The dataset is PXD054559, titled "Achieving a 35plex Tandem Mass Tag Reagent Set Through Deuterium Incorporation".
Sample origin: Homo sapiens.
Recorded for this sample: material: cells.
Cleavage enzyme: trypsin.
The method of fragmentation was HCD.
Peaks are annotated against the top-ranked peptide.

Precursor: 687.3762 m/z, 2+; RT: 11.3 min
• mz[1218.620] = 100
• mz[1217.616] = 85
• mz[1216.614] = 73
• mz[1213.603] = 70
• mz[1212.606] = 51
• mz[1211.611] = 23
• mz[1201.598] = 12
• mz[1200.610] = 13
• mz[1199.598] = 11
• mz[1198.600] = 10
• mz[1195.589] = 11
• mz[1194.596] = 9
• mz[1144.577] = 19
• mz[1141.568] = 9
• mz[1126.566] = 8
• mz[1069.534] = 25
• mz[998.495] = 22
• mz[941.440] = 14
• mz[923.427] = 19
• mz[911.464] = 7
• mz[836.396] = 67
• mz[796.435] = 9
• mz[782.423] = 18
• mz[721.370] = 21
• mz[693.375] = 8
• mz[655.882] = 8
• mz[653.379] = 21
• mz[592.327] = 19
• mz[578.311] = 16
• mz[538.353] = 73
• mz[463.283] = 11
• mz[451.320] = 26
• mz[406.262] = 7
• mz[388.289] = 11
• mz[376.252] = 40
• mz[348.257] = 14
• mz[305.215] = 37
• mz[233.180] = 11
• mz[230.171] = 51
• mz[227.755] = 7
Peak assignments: 451.32 y_1; 538.35 y_2; 653.38 y_3; 782.42 y_4; 911.46 y_5; 998.50 y_6; 376.25 b_1; 463.28 b_2; 592.33 b_3; 721.37 b_4; 836.40 b_5; 923.43 b_6; 348.26 a_1; 693.38 a_4; 305.22 cleaved tag
ID: [TMTpro]-ASEEDSK[TMTpro] (confidence 99%)
Chemical formula: C45[13C]14H98N10[15N]4O22
Calculated mass: 1372.7331 Da
Protein: Mitogen-activated protein kinase kinase kinase 20 (MAP3K20, Q9NYL2)
Location: 756-762
Protein's organism: Homo sapiens